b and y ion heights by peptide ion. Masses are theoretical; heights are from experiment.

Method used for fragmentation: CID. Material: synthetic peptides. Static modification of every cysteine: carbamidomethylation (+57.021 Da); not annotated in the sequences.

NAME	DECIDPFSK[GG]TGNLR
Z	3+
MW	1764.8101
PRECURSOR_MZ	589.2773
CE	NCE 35
|M/Z|Relative intensity|Ion|
|---:|---:|---:|
|245.077|150|b2|
|288.203|20|y2|
|402.246|110|y3|
|405.107|230|b3|
|445.246|130|y7^2+|
|459.267|180|y4|
|518.192|100|b4|
|518.780|40|y8^2+|
|560.315|160|y5|
|567.307|1000|y9^2+|
|603.758|30|b9^2+|
|624.820|440|y10^2+|
|633.218|160|b5|
|654.282|90|b10^2+|
|681.362|440|y11^2+|
|730.271|30|b6|
|739.814|20|b12^2+|
|761.378|800|y12^2+|
|796.357|20|b13^2+|
|802.453|20|y6|
|825.899|30|y13^2+|
|877.340|50|b7|
|889.485|20|y7|
|964.372|20|b8|
|1133.606|20|y9|

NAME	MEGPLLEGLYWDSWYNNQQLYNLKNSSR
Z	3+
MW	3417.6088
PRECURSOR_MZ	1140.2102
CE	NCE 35
|M/Z|Relative intensity|Ion|
|---:|---:|---:|
|463.226|40|y4|
|491.259|20|y8^2+|
|528.249|10|b5|
|547.801|20|y9^2+|
|591.321|30|y5|
|611.831|20|y10^2+|
|641.333|60|b6|
|675.860|10|y11^2+|
|704.405|20|y6|
|732.881|20|y12^2+|
|770.375|50|b7|
|789.903|70|y13^2+|
|818.448|60|y7|
|827.397|10|b8|
|871.434|90|y14^2+|
|940.481|60|b9|
|964.474|80|y15^2+|
|981.511|60|y8|
|1007.990|280|y16^2+|
|1065.504|220|y17^2+|
|1094.595|40|y9|
|1103.544|60|b10|
|1158.543|310|y18^2+|
|1222.654|30|y10|
|1240.075|610|y19^2+|
|1289.623|30|b11|
|1296.617|140|y20^2+|
|1325.128|1000|y21^2+|
|1350.712|10|y11|
|1389.649|970|y22^2+|
|1404.650|30|b12|
|1446.191|360|y23^2+|
|1464.755|10|y12|
|1502.733|40|y24^2+|
|1551.259|60|y25^2+|
|1578.798|10|y13|
|1579.770|180|y26^2+|
|1644.292|20|y27^2+|
|1741.862|10|y14|

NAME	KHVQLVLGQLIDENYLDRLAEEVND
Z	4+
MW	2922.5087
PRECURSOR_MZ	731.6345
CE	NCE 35
|M/Z|Relative intensity|Ion|
|---:|---:|---:|
|248.088|40|y2|
|347.156|20|y3|
|476.199|20|y4|
|502.306|20|b9^2+|
|558.848|40|b10^2+|
|584.321|10|b15^3+|
|605.241|30|y5|
|606.372|10|b5|
|615.390|40|b11^2+|
|660.358|10|b17^3+|
|672.904|20|b12^2+|
|676.278|20|y6|
|705.441|30|b6|
|712.392|210|b18^3+|
|750.086|100|b19^3+|
|773.766|210|b20^3+|
|794.446|30|b14^2+|
|816.780|420|b21^3+|
|818.525|10|b7|
|859.794|1000|b22^3+|
|875.978|50|b15^2+|
|892.817|290|b23^3+|
|904.421|30|y15^2+|
|930.831|100|b24^3+|
|932.520|30|b16^2+|
|1068.084|50|b18^2+|
|1124.626|60|b19^2+|
|1160.145|80|b20^2+|
|1224.666|20|b21^2+|
|1289.187|50|b22^2+|

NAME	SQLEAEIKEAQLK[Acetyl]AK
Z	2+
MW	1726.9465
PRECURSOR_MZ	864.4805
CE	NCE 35
|M/Z|Relative intensity|Ion|
|---:|---:|---:|
|329.182|70|b3|
|388.255|180|y3|
|415.243|10|y7^2+|
|458.225|70|b4|
|479.290|10|y8^2+|
|501.340|180|y4|
|529.262|70|b5|
|535.832|30|y9^2+|
|600.353|20|y10^2+|
|614.314|20|b11^2+|
|629.398|140|y5|
|635.872|190|y11^2+|
|658.304|250|b6|
|700.435|580|y6|
|755.909|30|b13^2+|
|756.935|330|y13^2+|
|771.388|270|b7|
|791.428|60|b14^2+|
|820.965|20|y14^2+|
|829.478|750|y7|
|899.483|40|b8|
|957.573|1000|y8|
|1028.526|180|b9|
|1070.657|690|y9|
|1099.563|150|b10|
|1199.699|450|y10|
|1227.622|140|b11|
|1270.737|420|y11|
|1340.706|150|b12|
|1399.779|190|y12|
|1510.811|130|b13|
|1512.863|130|y13|
|1581.848|70|b14|

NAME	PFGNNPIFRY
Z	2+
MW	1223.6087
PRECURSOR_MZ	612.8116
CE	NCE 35
|M/Z|Relative intensity|Ion|
|---:|---:|---:|
|182.081|10|y1|
|245.128|130|b2|
|302.150|60|b3|
|338.182|230|y2|
|416.193|150|b4|
|462.240|250|y7^2+|
|485.251|380|y3|
|522.275|550|b9^2+|
|530.236|140|b5|
|564.285|120|y9^2+|
|598.335|60|y4|
|627.289|10|b6|
|695.388|1000|y5|
|740.373|30|b7|
|809.430|210|y6|
|887.441|50|b8|
|923.473|140|y7|
|980.495|700|y8|
|1043.542|10|b9|
|1127.563|150|y9|

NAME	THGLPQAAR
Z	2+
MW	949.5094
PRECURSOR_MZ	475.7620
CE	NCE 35
|M/Z|Relative intensity|Ion|
|---:|---:|---:|
|175.119|10|y1|
|239.114|470|b2|
|296.135|130|b3|
|409.219|290|b4|
|425.238|240|y8^2+|
|445.252|40|y4|
|542.305|590|y5|
|655.389|90|y6|
|712.410|1000|y7|
|776.405|10|b8|

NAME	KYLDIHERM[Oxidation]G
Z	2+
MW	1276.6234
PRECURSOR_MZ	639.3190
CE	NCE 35
|M/Z|Relative intensity|Ion|
|---:|---:|---:|
|292.166|83|b2|
|379.176|208|y3|
|405.250|125|b3|
|437.198|83|y7^2+|
|493.740|208|y8^2+|
|508.218|250|y4|
|520.277|458|b4|
|528.285|125|b8^2+|
|575.271|1000|y9^2+|
|601.803|458|b9^2+|
|645.277|208|y5|
|758.361|625|y6|
|770.420|208|b6|
|873.388|458|y7|
|899.462|167|b7|
|986.472|458|y8|
|1149.536|250|y9|

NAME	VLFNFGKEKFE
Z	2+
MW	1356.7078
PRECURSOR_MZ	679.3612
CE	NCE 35
|M/Z|Relative intensity|Ion|
|---:|---:|---:|
|213.160|80|b2|
|295.129|240|y2|
|360.228|40|b3|
|423.224|100|y3|
|442.729|70|y7^2+|
|474.271|60|b4|
|499.751|170|y8^2+|
|532.300|60|b9^2+|
|552.266|100|y4|
|573.285|1000|y9^2+|
|605.835|790|b10^2+|
|621.340|150|b5|
|629.827|190|y10^2+|
|737.383|400|y6|
|806.456|40|b7|
|884.451|220|y7|
|935.499|130|b8|
|998.494|290|y8|
|1063.594|340|b9|
|1145.563|220|y9|
|1210.662|10|b10|

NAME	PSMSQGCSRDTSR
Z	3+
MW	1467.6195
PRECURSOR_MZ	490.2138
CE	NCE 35
|M/Z|Relative intensity|Ion|
|---:|---:|---:|
|175.119|20|y1|
|185.092|60|b2|
|316.133|10|b3|
|363.199|50|y3|
|403.165|10|b4|
|469.709|140|y8^2+|
|478.226|120|y4|
|531.223|10|b5|
|533.738|90|y9^2+|
|553.721|50|b10^2+|
|577.254|440|y10^2+|
|588.245|20|b6|
|604.245|10|b11^2+|
|634.327|30|y5|
|642.775|930|y11^2+|
|686.291|1000|y12^2+|

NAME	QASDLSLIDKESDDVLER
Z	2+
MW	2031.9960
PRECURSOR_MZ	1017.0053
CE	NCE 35
|M/Z|Relative intensity|Ion|
|---:|---:|---:|
|417.246|59|y3|
|516.314|529|y4|
|631.341|882|y5|
|746.368|59|y6|
|816.428|1000|y14^2+|
|833.400|353|y7|
|917.457|235|y16^2+|
|943.473|118|b9|
|962.443|353|y8|
|1090.537|824|y9|
|1205.564|647|y10|
|1318.649|412|y11|
|1402.670|118|b13|
|1431.733|118|y12|
|1517.697|59|b14|
|1518.765|235|y13|
|1631.849|118|y14|